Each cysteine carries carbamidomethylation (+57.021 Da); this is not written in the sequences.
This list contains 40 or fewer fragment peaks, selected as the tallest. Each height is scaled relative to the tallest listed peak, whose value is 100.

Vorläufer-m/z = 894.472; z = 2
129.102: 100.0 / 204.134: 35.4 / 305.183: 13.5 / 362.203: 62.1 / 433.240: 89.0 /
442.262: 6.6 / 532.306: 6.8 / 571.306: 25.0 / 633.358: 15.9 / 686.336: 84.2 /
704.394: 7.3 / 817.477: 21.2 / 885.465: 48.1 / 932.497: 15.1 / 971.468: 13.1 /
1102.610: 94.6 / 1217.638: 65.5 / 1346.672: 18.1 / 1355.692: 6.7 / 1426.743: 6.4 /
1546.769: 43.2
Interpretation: KLAEEN[Deamidated]GIDLATVAGTGK
Posterior probability: 99%
Runners-up: none
Modified residues: deamidation on N6; Elemental formula: C76H130N20O29; Calculated monoisotopic mass: 1786.9313 Da; Intensity explained: 100%; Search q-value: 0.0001; From protein: Dihydrolipoyllysine-residue succinyltransferase component of 2-oxoglutarate dehydrogenase complex (sucB, Q88FB0); Position in protein: 115-132; Protein's organism: Pseudomonas putida; Measured neutral mass: 1786.929 Da; Order taken from the database: K1-L2, A3-E4, G7-I8, G17-K18
Fragment assignments:
129.102: 100.0 y1-H2O / 204.134: 35.4 y2 / 305.183: 13.5 y3 / 362.203: 62.1 y4 / 433.240: 89.0 y5 /
442.262: 6.6 b4 / 532.306: 6.8 y6 / 571.306: 25.0 b5 / 633.358: 15.9 y7 / 686.336: 84.2 b6 /
704.394: 7.3 y8 / 817.477: 21.2 y9 / 885.465: 48.1 p-H2O(2+) / 932.497: 15.1 y10 / 971.468: 13.1 b9 /
1102.610: 94.6 y12 / 1217.638: 65.5 y13 / 1346.672: 18.1 y14 / 1355.692: 6.7 b13 / 1426.743: 6.4 b14 /
1546.769: 43.2 y16

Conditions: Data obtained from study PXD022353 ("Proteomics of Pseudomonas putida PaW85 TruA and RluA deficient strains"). Sample species: Pseudomonas putida KT2440. Sample details: strain: PaW85 (KT2440 isogenic); material: whole cells; genotype: wild type; medium: M9 glucose + casamino acids; time: mid-log phase. Digestion: trypsin. Instrument = LTQ Orbitrap XL.